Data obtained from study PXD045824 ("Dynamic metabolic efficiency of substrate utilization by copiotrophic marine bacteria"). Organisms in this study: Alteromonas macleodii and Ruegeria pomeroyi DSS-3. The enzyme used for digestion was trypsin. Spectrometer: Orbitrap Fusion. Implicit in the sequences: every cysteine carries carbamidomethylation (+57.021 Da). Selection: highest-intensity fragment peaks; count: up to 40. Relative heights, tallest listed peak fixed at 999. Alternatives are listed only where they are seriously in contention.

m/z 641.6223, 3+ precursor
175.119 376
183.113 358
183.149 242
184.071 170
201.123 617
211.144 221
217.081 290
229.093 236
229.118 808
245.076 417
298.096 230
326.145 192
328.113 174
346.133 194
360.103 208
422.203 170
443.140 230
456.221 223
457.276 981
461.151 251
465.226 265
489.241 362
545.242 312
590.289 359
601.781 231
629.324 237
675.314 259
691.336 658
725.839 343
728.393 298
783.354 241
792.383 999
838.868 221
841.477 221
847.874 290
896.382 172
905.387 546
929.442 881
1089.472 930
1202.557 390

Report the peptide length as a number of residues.
Peptide length = 17 residues.

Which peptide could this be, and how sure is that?
IDEDTFLCHTTTGGAER
Reliability: 99%

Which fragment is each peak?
{"792.383": "y8", "1089.472": "y10", "929.442": "y9", "229.118": "b2", "691.336": "y7", "201.123": "a2", "905.387": "y16²⁺", "245.076": "DE internal", "1202.557": "y11", "175.119": "y1", "489.241": "y5", "590.289": "y6", "725.839": "y13²⁺", "545.242": "y10²⁺", "847.874": "y15²⁺", "217.081": "DT internal", "465.226": "y9²⁺", "675.314": "y12²⁺", "461.151": "DEDT internal", "783.354": "y14²⁺", "601.781": "y11²⁺", "298.096": "CH internal", "456.221": "y9-H2O²⁺", "838.868": "y15-H2O²⁺", "360.103": "DED internal", "896.382": "y16-H2O²⁺"}
Probable co-eluting peptide: NNPLLVGDPGVGK/2 at m/z 640.35, with b2 229.093, b3 326.145, y5 457.276, y7 629.324, y8 728.393, y9 841.477